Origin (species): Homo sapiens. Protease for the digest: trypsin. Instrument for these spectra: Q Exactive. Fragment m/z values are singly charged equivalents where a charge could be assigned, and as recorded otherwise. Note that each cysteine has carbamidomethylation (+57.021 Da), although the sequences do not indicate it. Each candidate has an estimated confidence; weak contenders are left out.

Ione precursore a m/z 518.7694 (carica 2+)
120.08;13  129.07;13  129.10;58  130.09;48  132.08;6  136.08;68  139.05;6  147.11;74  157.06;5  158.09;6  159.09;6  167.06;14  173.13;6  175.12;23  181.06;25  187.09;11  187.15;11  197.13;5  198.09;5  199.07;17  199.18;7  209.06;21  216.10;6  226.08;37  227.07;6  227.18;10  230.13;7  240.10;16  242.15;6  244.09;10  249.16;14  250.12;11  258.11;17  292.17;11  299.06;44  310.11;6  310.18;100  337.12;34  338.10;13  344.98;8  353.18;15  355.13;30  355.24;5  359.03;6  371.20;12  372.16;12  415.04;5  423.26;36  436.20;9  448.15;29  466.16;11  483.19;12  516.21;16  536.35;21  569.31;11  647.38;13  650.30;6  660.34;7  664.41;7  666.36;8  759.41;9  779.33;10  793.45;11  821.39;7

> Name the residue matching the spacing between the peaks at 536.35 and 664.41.
With a residue mass of 128.06, glutamine (Q) matches the gap of 128.06.

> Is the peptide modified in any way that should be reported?
No.

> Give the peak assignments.
y1-18 at 129.10, y1-17 at 130.09, Y immonium at 136.08, y1 at 147.11, int. LL-28 at 199.18, a2 at 216.10, b2-18 at 226.08, b2-17 at 227.07, int. LL at 227.18, int. QL at 242.15, b2 at 244.09, y2-18 at 292.17, y2 at 310.18, int. EQL-18 at 353.18, b3-18 at 355.13, int. QLL at 355.24, int. EQL at 371.20, int. NEQ at 372.16, y3 at 423.26, b4-18 at 483.19, y4 at 536.35, y5-17 at 647.38, y5 at 664.41, y6 at 793.45

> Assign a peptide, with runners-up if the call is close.
ENEQLLYK - near certain, 99%

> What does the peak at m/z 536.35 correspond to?
That's y4 at m/z 536.35, in other words the last 4 residues (LLYK), charge 1+.

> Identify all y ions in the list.
y1, y2, y3, y4, y5 and y6.

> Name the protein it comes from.
TBC1 domain family member 5 (TBC1D5, Q92609), residues 196 to 203.